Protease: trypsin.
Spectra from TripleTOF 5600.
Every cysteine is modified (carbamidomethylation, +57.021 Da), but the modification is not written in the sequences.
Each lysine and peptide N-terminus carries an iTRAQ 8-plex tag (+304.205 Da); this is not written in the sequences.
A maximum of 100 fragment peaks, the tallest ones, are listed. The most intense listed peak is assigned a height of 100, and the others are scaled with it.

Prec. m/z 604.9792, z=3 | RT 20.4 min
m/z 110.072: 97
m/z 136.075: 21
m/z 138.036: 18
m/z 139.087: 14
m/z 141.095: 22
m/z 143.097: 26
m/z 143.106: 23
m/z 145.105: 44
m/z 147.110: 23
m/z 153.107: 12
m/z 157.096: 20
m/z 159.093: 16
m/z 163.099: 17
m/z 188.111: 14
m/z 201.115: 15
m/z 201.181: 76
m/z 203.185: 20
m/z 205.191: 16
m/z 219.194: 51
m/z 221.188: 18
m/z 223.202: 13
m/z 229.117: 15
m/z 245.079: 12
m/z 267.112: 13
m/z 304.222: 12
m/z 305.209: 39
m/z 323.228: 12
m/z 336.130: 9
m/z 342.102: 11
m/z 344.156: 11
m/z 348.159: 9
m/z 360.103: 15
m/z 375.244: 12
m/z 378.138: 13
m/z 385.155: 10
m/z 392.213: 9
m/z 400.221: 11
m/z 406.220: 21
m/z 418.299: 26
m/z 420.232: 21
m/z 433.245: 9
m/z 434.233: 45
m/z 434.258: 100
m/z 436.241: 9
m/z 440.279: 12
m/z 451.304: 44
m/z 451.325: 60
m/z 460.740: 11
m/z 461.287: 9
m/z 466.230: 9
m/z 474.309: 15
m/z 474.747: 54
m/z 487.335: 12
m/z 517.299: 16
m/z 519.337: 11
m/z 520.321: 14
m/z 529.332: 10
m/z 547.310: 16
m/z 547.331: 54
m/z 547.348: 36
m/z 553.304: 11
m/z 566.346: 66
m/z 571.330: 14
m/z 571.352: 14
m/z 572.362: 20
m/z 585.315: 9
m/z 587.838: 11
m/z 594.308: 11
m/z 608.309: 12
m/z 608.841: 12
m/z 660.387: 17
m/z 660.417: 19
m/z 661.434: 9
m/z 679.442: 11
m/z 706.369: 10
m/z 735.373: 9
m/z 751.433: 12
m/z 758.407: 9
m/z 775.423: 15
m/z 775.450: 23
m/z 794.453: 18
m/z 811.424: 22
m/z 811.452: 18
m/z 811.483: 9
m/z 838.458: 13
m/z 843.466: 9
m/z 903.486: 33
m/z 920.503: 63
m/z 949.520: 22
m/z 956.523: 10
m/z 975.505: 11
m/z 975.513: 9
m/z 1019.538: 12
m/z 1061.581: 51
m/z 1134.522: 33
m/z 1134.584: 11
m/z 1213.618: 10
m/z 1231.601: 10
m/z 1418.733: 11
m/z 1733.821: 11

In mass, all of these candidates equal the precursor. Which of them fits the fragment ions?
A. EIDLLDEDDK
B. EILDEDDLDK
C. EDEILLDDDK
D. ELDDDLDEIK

B
Totals of matched b and y ions: 5 for A, 10 for B, 3 for C and 4 for D.

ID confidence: 0.99
Marked peaks: b1 at 434.258, y2 at 566.346, y1 at 451.325, whole tag at 305.209, b2 at 547.348, b7 at 1134.522, b4 at 775.450, b3 at 660.417, y4 at 794.453, b6 at 1019.538, a2 at 519.337, y3 at 679.442, b2-18 at 529.332, y3-18 at 661.434